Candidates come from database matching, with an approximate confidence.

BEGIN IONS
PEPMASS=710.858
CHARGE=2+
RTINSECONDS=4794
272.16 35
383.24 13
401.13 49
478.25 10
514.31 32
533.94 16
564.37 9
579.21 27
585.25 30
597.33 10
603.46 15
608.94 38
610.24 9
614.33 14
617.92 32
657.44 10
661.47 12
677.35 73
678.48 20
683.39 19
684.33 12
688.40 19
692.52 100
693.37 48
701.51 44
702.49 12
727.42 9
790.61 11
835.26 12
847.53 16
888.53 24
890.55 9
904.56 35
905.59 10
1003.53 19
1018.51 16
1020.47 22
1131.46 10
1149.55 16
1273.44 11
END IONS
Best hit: VSTDNGGLYIEPR
Confidence: 99%
Calculated mass: 1419.6994 Da | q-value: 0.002 | Precursor neutral mass: 1419.701 Da | Cleavage: one end was not made by the enzyme | Residues the ladder does not order: T3-D4, G7-L8, P12-R13
Annotated peaks:
y2: 272.16
y3-H2O: 383.24
y3: 401.13
y4: 514.31
y11-H2O 2+: 608.94
y11 2+: 617.92
y12 2+: 661.47
y5: 677.35
y5 iso1: 678.48
parent-H2O 2+: 701.51
y7: 847.53
y8: 904.56
y8 iso1: 905.59
b10-NH3: 1003.53
y9: 1018.51
b10: 1020.47
b11-H2O: 1131.46
b11: 1149.55

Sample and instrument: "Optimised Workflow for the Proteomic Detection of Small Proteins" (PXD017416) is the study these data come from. Proteins were digested with trypsin. Fragmentation: CID. The fragment scans are low resolution (about ±0.5 m/z).